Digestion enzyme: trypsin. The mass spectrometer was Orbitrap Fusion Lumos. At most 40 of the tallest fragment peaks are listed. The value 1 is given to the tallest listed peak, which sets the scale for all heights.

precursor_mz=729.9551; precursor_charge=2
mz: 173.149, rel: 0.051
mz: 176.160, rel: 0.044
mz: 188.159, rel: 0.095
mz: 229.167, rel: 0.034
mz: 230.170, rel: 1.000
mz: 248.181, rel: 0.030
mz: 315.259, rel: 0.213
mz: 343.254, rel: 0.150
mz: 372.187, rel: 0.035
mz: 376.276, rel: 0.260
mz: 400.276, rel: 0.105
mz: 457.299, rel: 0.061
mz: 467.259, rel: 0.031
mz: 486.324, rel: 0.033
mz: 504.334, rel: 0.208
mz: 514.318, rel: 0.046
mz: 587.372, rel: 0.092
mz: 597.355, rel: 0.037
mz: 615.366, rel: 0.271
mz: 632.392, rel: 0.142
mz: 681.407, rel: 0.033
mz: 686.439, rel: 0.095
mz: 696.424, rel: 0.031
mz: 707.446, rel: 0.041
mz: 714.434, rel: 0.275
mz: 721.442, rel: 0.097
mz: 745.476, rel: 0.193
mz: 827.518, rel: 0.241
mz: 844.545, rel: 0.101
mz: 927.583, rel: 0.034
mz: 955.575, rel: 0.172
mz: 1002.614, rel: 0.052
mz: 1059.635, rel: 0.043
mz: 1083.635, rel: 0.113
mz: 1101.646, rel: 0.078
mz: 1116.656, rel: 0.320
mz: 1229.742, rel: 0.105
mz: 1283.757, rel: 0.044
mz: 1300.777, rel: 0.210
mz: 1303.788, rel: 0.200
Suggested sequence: (tmt)-LGGGTVLQQK(tmt)
P(correct): 0.99
Lower-ranked matches: none in contention
Chemical formula: C59[13C]8H117N15[15N]2O18; Explained intensity: 81%; Neutral mass: 1457.896 Da; Stretches of unproven order: none
Fragment annotation:
mz: 173.149, rel: 0.051, annotation: ?
mz: 176.160, rel: 0.044, annotation: ?
mz: 188.159, rel: 0.095, annotation: ?
mz: 229.167, rel: 0.034, annotation: ?
mz: 230.170, rel: 1.000, annotation: cleaved tag
mz: 248.181, rel: 0.030, annotation: ?
mz: 315.259, rel: 0.213, annotation: a1
mz: 343.254, rel: 0.150, annotation: b1
mz: 372.187, rel: 0.035, annotation: ?
mz: 376.276, rel: 0.260, annotation: y1
mz: 400.276, rel: 0.105, annotation: b2
mz: 457.299, rel: 0.061, annotation: b3
mz: 467.259, rel: 0.031, annotation: ?
mz: 486.324, rel: 0.033, annotation: y2-H2O
mz: 504.334, rel: 0.208, annotation: y2
mz: 514.318, rel: 0.046, annotation: b4
mz: 587.372, rel: 0.092, annotation: a5
mz: 597.355, rel: 0.037, annotation: b5-H2O
mz: 615.366, rel: 0.271, annotation: b5
mz: 632.392, rel: 0.142, annotation: y3
mz: 681.407, rel: 0.033, annotation: ?
mz: 686.439, rel: 0.095, annotation: a6
mz: 696.424, rel: 0.031, annotation: b6-H2O
mz: 707.446, rel: 0.041, annotation: ?
mz: 714.434, rel: 0.275, annotation: b6
mz: 721.442, rel: 0.097, annotation: prec-NH3++
mz: 745.476, rel: 0.193, annotation: y4
mz: 827.518, rel: 0.241, annotation: b7
mz: 844.545, rel: 0.101, annotation: y5
mz: 927.583, rel: 0.034, annotation: y6-H2O
mz: 955.575, rel: 0.172, annotation: b8
mz: 1002.614, rel: 0.052, annotation: y7
mz: 1059.635, rel: 0.043, annotation: y8
mz: 1083.635, rel: 0.113, annotation: b9
mz: 1101.646, rel: 0.078, annotation: ?
mz: 1116.656, rel: 0.320, annotation: y9
mz: 1229.742, rel: 0.105, annotation: ?
mz: 1283.757, rel: 0.044, annotation: ?
mz: 1300.777, rel: 0.210, annotation: ?
mz: 1303.788, rel: 0.200, annotation: ?